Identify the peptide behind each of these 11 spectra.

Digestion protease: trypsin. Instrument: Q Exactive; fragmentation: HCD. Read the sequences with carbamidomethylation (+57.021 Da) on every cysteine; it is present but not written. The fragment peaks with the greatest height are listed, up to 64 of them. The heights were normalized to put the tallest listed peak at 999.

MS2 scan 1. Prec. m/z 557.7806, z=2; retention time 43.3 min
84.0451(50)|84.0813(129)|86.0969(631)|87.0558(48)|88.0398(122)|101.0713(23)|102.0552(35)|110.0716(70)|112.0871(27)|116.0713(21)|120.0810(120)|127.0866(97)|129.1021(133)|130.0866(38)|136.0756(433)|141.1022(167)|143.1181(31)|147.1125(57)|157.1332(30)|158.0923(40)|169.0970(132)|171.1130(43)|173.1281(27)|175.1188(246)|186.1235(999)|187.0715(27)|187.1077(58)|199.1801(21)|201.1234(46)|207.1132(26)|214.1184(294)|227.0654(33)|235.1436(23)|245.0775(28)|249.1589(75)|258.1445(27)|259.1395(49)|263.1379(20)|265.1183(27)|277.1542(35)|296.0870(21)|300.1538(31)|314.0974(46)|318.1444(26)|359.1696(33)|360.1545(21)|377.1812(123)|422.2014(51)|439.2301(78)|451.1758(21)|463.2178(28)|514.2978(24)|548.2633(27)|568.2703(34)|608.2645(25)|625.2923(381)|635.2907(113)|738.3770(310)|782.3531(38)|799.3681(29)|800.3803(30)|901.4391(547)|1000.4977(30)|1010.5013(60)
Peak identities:
| m/z | ion |
|---|---|
| 175.1188 | y1 +R |
| 439.2301 | y3 +YT |
| 568.2703 | y4 +E |
| 625.2923 | y5 +G |
| 738.3770 | y6 +L |
| 901.4391 | y7 +Y |
| 214.1184 | b2 +NV |
| 377.1812 | b3 +Y |
| 158.0923 | y1-NH3 |
| 259.1395 | y2-NH3 |
| 422.2014 | y3-NH3 |
| 608.2645 | y5-NH3 |
| 359.1696 | b3-H2O |
| 360.1545 | b3-NH3 |
| 87.0558 | a1 |
| 186.1235 | a2 |
| 143.1181 | int LG-CO |
| 171.1130 | int LG |
| 187.0715 | int GE |
| 235.1436 | int VY-CO |
| 249.1589 | int YL-CO |
| 263.1379 | int VY |
| 265.1183 | int YT |
| 277.1542 | int YL |
| 300.1538 | int LGE |
| 463.2178 | int YLGE |
| 84.0451 | immonium E-H2O |
| 86.0969 | immonium L/I |
| 102.0552 | immonium E |
| 112.0871 | immonium R-NH3 |
| 136.0756 | immonium Y |
Best match: NVYLGEYTR
Reliability: 99%
Calculated mass: 1113.5455 Da | Residues the ladder does not order: N1-V2, Y7-T8

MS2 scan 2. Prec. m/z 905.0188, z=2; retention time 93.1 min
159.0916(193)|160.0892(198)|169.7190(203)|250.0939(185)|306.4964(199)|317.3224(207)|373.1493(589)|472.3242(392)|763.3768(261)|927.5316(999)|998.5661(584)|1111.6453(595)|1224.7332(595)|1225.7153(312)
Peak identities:
| m/z | ion |
|---|---|
| 472.3242 | y4 |
| 927.5316 | y9 |
| 998.5661 | y10 +A |
| 1111.6453 | y11 +I |
| 1224.7332 | y12 +L |
| 373.1493 | b3 +WAD |
| 159.0916 | immonium W |
Best match: WADLVLIAPATADLIAR
Reliability: 90%
Calculated mass: 1808.0196 Da | Residues the ladder does not order: W1-D3, L4-V5, P9-D13, L14-R17

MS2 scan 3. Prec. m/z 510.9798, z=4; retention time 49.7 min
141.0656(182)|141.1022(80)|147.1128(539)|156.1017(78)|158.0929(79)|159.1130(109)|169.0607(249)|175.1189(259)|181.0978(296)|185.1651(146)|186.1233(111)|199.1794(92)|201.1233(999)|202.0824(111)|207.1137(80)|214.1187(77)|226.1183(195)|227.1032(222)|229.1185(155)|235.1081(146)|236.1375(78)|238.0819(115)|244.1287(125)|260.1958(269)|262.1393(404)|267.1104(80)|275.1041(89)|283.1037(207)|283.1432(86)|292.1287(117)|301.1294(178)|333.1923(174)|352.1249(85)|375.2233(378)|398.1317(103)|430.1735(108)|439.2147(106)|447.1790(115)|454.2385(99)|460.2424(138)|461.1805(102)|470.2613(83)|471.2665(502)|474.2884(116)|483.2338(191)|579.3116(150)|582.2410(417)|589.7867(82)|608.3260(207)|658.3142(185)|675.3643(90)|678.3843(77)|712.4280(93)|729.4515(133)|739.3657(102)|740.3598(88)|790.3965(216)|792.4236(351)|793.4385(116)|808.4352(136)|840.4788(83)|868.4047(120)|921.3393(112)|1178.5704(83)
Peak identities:
| m/z | ion |
|---|---|
| 147.1128 | y1 +K |
| 262.1393 | y2 +D |
| 375.2233 | y3 +L |
| 474.2884 | y4 +V |
| 675.3643 | y6 +SN |
| 790.3965 | y7 +D |
| 1178.5704 | y10 +EMK |
| 589.7867 | y10^2 |
| 658.3142 | y11^2 +H |
| 439.2147 | y11^3 |
| 244.1287 | y2-H2O |
| 169.0607 | b2-H2O |
| 283.1037 | b3-H2O |
| 398.1317 | b4-H2O |
| 430.1735 | int YHE |
Best match: EGNDFYHEMKDSNVLDK
Reliability: 99%
Calculated mass: 2039.8895 Da | Residues the ladder does not order: E1-Y6, E8-K10, S12-N13

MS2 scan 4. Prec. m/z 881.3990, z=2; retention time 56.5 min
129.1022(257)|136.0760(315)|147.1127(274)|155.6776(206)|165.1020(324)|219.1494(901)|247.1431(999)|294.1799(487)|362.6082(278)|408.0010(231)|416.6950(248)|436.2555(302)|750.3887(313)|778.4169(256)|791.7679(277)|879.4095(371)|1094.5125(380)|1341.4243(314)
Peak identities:
| m/z | ion |
|---|---|
| 147.1127 | y1 +K |
| 294.1799 | y2 +F |
| 436.2555 | y4 +AA |
| 750.3887 | y7 +ANE |
| 879.4095 | y8 +E |
| 1094.5125 | y11 +SGA |
| 247.1431 | b2 +VF |
| 129.1022 | y1-H2O |
| 219.1494 | a2 |
Best match: VFFCNSGAEANEAAFK
Reliability: 90%
Calculated mass: 1760.7828 Da | Residues the ladder does not order: V1-F2, F3-N5, S6-A8, A10-E12

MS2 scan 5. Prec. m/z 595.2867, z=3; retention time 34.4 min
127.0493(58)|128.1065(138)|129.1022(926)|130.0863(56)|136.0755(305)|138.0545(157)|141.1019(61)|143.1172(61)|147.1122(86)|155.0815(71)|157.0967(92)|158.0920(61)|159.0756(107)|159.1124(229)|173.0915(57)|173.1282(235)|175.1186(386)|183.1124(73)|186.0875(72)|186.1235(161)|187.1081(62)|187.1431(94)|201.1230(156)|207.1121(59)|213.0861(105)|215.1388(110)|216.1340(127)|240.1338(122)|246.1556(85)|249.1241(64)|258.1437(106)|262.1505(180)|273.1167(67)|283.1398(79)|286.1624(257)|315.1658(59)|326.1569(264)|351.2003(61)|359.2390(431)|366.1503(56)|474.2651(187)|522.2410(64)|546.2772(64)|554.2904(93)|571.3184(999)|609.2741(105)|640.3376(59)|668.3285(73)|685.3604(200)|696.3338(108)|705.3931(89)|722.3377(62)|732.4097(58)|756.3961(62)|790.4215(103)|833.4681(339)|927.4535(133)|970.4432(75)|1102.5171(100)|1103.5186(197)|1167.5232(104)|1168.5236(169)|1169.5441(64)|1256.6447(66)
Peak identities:
| m/z | ion |
|---|---|
| 175.1186 | y1 +R |
| 246.1556 | y2 +A |
| 359.2390 | y3 +L |
| 474.2651 | y4 +D |
| 571.3184 | y5 +P |
| 286.1624 | y5^2 |
| 685.3604 | y6 +N |
| 756.3961 | y7 +A |
| 927.4535 | y9 +GN |
| 216.1340 | b2 +SK |
| 609.2741 | b5 +M(ox)M(ox)V |
| 158.0920 | y1-NH3 |
| 554.2904 | y5-NH3 |
| 668.3285 | y6-NH3 |
| 1256.6447 | y12-H2O |
| 273.1167 | int TGN |
| 283.1398 | int ANP |
| 522.2410 | int KM(ox)M(ox)V |
Best match: SKM(ox)M(ox)VFTGNANPDLAR
Reliability: 99%
Calculated mass: 1782.8393 Da | Residues the ladder does not order: S1-K2, M3-V5, F6-T7, G8-N9

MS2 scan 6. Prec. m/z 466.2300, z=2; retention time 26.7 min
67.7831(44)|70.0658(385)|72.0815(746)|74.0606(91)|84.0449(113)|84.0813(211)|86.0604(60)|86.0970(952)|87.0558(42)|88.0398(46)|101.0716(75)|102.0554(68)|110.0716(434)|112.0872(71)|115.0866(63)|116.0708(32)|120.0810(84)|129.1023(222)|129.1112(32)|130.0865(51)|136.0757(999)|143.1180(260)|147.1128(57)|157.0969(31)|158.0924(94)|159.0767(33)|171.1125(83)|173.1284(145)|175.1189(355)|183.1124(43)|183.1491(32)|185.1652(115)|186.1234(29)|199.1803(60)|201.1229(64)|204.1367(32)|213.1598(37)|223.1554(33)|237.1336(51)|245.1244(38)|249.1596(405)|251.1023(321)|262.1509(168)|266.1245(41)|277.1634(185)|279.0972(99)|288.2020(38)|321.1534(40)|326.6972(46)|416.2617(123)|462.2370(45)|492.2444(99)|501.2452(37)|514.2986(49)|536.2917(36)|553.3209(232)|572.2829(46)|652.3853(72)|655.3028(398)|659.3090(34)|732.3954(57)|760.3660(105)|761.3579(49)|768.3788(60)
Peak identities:
| m/z | ion |
|---|---|
| 175.1189 | y1 +R |
| 262.1509 | y2 +S |
| 492.2444 | y4 +TE |
| 655.3028 | y5 +Y |
| 768.3788 | y6 +I |
| 158.0924 | y1-NH3 |
| 245.1244 | y2-NH3 |
| 249.1596 | a2 |
| 74.0606 | immonium T |
| 84.0449 | immonium E-H2O |
| 86.0970 | immonium L/I |
| 102.0554 | immonium E |
| 112.0872 | immonium R-NH3 |
| 136.0757 | immonium Y |
Best match: YIYTESR
Reliability: 95%
Calculated mass: 930.4447 Da | Residues the ladder does not order: T4-E5

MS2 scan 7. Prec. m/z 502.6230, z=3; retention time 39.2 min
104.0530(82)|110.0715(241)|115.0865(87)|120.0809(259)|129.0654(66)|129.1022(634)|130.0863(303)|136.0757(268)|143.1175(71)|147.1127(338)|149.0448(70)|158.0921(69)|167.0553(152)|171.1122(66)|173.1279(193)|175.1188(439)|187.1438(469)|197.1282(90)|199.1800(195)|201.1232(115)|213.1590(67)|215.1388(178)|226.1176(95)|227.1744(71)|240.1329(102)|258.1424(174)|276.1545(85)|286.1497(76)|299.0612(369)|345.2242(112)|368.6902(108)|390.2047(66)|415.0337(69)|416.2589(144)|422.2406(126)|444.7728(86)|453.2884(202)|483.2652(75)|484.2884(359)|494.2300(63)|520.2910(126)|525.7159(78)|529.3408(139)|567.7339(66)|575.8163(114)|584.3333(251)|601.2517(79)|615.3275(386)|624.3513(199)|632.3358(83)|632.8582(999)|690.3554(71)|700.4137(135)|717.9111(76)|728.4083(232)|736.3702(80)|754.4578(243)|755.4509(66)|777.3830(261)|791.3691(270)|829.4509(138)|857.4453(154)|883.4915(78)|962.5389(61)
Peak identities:
| m/z | ion |
|---|---|
| 175.1188 | y1 +R |
| 416.2589 | y3 +LQ |
| 529.3408 | y4 +I |
| 754.4578 | y6 +PQ |
| 883.4915 | y7 +E |
| 584.3333 | y9^2 +QR |
| 632.8582 | y10^2 +P |
| 422.2406 | y10^3 |
| 717.9111 | y12^2 +GL |
| 129.0654 | b2 +AG |
| 158.0921 | y1-NH3 |
| 286.1497 | y2-NH3 |
| 575.8163 | y9-NH3^2 |
| 624.3513 | y10-NH3^2 |
| 736.3702 | int PQREPQ |
Best match: AGLPQREPQILQR
Reliability: 99%
Calculated mass: 1504.8474 Da | Residues the ladder does not order: Q5-R6, P8-Q9, L11-Q12

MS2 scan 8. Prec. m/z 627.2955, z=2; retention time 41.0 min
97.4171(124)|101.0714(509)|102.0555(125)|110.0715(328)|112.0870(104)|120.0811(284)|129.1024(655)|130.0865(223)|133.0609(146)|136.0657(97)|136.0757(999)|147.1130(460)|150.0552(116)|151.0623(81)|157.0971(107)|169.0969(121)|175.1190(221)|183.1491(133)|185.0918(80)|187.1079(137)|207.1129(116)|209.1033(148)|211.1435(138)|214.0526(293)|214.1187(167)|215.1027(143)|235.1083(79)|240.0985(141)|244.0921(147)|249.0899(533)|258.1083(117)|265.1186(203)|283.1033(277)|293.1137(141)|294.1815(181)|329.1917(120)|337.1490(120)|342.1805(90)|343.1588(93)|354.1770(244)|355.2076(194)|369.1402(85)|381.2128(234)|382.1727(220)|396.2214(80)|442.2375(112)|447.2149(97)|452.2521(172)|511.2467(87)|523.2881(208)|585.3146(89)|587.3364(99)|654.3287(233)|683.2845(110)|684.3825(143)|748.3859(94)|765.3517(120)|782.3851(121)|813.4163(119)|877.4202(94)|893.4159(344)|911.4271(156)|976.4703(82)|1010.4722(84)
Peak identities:
| m/z | ion |
|---|---|
| 147.1130 | y1 +K |
| 294.1815 | y2 +F |
| 381.2128 | y3 +S |
| 452.2521 | y4 +A |
| 523.2881 | y5 +A |
| 654.3287 | y6 +M |
| 782.3851 | y7 +Q |
| 911.4271 | y8 +E |
| 215.1027 | b2 +VD |
| 343.1588 | b3 +Q |
| 129.1024 | y1-H2O |
| 130.0865 | y1-NH3 |
| 893.4159 | y8-H2O |
| 447.2149 | y8-H2O^2 |
| 511.2467 | y9-H2O^2 |
| 187.1079 | a2 |
| 101.0714 | immonium Q |
| 102.0555 | immonium E |
| 120.0811 | immonium F |
Best match: VDQEQMAASFK
Reliability: 99%
Calculated mass: 1252.5758 Da | Residues the ladder does not order: V1-D2

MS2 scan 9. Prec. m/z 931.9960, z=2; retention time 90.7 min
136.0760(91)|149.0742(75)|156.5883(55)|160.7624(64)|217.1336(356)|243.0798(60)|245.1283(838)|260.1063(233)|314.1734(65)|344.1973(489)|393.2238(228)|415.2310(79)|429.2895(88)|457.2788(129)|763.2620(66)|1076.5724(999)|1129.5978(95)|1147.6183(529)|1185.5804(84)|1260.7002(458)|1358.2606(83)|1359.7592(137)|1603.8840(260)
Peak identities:
| m/z | ion |
|---|---|
| 393.2238 | y3 +FAR |
| 1076.5724 | y10 |
| 1147.6183 | y11 +A |
| 1260.7002 | y12 +I |
| 1359.7592 | y13 +V |
| 1603.8840 | y15 +PF |
| 260.1063 | b2 +MQ |
| 1129.5978 | y11-H2O |
| 243.0798 | b2-NH3 |
| 217.1336 | int PF-CO |
| 245.1283 | int PF |
| 344.1973 | int PFV |
| 457.2788 | int PFVI |
Best match: MQPFVIAPSILSADFAR
Reliability: 90%
Calculated mass: 1861.9760 Da | Residues the ladder does not order: M1-Q2, P3-F4, P8-D14, F15-R17

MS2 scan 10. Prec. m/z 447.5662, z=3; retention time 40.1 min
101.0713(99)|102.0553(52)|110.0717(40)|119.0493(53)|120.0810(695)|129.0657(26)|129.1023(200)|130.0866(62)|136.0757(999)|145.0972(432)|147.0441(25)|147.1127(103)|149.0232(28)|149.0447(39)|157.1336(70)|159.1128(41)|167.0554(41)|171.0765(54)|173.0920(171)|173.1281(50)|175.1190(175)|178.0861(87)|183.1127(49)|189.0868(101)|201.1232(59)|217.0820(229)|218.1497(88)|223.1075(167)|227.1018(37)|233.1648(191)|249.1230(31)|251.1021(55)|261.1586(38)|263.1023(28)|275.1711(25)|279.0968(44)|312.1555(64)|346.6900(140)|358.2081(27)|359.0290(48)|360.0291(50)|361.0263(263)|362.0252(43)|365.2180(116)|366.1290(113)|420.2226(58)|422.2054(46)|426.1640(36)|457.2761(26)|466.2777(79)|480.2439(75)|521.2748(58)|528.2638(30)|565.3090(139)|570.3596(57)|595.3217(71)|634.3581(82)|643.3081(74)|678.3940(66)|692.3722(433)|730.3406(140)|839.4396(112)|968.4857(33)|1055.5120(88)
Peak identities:
| m/z | ion |
|---|---|
| 175.1190 | y1 +R |
| 466.2777 | y3 +YK |
| 595.3217 | y4 +E |
| 692.3722 | y5 +P |
| 346.6900 | y5^2 |
| 839.4396 | y6 +F |
| 420.2226 | y6^2 |
| 968.4857 | y7 +E |
| 1055.5120 | y8 +S |
| 528.2638 | y8^2 |
| 173.0920 | b2 +TA |
| 145.0972 | a2 |
| 173.1281 | int IS-CO |
| 183.1127 | int IS-H2O |
| 189.0868 | int SE-CO |
| 201.1232 | int IS |
| 217.0820 | int SE |
| 227.1018 | int PE |
| 102.0553 | immonium E |
| 120.0810 | immonium F |
| 136.0757 | immonium Y |
Best match: TAISEFPEYKR
Reliability: 99%
Calculated mass: 1339.6772 Da | Residues the ladder does not order: T1-A2, Y9-K10

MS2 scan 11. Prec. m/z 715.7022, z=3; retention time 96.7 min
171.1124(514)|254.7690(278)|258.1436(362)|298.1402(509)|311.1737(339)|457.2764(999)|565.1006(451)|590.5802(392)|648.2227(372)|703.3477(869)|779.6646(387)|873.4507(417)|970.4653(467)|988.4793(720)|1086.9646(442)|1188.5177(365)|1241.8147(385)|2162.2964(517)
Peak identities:
| m/z | ion |
|---|---|
| 457.2764 | y5 |
| 703.3477 | y7 +DM |
| 873.4507 | y9 +GL |
| 988.4793 | y10 +D |
| 171.1124 | b2 +GI |
| 258.1436 | b3 +S |
| 970.4653 | y10-H2O |
| 298.1402 | int PEA |
| 311.1737 | int PAAA |
Best match: GISPEALQTFIDGLDMPAAAK
Reliability: 90%
Calculated mass: 2144.0824 Da | Residues the ladder does not order: G1-I2, P4-I11, G13-L14, D15-M16, P17-K21